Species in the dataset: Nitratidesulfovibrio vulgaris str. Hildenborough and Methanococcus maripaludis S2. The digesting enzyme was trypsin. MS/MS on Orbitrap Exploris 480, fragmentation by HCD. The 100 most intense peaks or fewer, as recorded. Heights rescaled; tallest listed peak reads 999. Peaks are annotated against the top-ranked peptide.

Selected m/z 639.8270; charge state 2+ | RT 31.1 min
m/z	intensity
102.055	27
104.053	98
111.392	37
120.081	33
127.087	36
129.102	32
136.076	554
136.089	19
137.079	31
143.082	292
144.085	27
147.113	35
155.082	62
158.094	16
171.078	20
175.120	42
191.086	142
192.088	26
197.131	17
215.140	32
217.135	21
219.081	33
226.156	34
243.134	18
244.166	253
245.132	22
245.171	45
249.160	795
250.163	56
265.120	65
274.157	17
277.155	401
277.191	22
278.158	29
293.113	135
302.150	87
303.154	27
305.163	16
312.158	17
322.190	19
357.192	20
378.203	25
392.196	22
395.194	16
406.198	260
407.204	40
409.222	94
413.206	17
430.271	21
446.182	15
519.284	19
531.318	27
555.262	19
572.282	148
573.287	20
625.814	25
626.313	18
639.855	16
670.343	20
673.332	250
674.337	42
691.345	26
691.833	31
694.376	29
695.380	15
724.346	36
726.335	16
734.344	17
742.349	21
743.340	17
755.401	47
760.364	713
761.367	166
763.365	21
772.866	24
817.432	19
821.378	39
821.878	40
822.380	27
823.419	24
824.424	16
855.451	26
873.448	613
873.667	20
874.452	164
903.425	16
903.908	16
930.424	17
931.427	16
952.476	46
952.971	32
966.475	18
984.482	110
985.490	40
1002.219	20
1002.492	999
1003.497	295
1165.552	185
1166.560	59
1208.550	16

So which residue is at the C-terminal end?
Arginine (R)

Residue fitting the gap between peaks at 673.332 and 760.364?
The residue mass of serine (S) is 87.032, which matches the gap of 87.032.

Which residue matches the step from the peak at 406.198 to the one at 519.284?
The distance between the peaks is 113.086, which fits the residue mass of leucine or isoleucine (L/I), 113.084.

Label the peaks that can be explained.
y1 +R (175.120); y2 +F (322.190); y3 +S (409.222); y4 +Y (572.282); y5 +T (673.332); y6 +S (760.364); y7 +L (873.448); y8 +E (1002.492); y9 +Y (1165.552); b2 +LY (277.155); b3 +E (406.198); b4 +L (519.284); y1-NH3 (158.094); y2-NH3 (305.163); y3-NH3 (392.196); y4-NH3 (555.262); y6-H2O (742.349); y6-NH3 (743.340); y8-H2O (984.482); a2 (249.160); a3 (378.203); int(EL-CO) (215.140); int(EL) (243.134); int(TY) (265.120); int(YE) (293.113); E immonium (102.055); F immonium (120.081); Y immonium (136.076); Y immonium iso1 (137.079); a2 iso1 (250.163); b2 iso1 (278.158); b3 iso1 (407.204); y4 iso1 (573.287); y5 iso1 (674.337); y6 iso1 (761.367); y7 iso1 (874.452); y8-H2O iso1 (985.490); y8 iso1 (1003.497); y9 iso1 (1166.560)

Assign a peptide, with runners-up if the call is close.
LYELSTYSFR [99%]

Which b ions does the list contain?
b2, b3 and b4.

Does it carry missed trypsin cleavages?
Zero missed sites.

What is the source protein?
Threonine--tRNA ligase (thrS, Q6M057, Methanococcus maripaludis), residues 312 to 321.

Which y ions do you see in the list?
y1, y2, y3, y4, y5, y6, y7, y8 and y9.